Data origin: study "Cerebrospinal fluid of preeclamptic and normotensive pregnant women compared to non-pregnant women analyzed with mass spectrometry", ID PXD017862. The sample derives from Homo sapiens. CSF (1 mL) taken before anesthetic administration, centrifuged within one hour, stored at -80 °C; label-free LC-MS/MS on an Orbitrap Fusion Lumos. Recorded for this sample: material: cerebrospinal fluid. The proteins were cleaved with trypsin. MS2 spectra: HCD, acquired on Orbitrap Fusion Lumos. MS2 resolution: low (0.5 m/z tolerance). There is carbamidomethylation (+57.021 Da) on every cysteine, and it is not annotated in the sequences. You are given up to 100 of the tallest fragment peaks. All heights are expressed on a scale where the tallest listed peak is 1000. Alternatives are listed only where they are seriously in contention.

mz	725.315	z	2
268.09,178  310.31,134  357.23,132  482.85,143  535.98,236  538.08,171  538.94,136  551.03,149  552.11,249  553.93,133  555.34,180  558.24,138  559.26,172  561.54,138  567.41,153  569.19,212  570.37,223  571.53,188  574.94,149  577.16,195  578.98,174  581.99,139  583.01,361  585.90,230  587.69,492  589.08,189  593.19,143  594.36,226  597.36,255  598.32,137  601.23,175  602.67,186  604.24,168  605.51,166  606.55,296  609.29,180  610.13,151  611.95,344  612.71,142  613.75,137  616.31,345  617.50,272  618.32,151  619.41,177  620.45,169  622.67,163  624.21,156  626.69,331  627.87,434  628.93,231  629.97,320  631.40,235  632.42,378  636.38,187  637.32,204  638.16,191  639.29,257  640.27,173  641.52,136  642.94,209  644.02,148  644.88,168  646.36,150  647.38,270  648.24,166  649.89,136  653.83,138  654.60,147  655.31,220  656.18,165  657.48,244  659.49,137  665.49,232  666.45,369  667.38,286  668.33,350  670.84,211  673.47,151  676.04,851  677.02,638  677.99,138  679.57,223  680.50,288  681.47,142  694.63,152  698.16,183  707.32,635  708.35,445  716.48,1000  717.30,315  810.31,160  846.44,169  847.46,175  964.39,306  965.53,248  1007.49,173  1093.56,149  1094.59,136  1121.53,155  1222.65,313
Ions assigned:
604.24,y5
847.46,y7 +KD
1007.49,y8 +C
1222.65,y10 +NT
611.95,y10^2+
676.04,y11^2+ +Q
846.44,b7
716.48,parent-H2O^2+
Proposed peptides:
1) VQNTCKDN[Deamidated]PCGR: 0.65
2) VQN[Deamidated]TCKDNPCGR: 0.15
3) other: 0.20
Localization is not certain.
Measured neutral mass: 1448.615 Da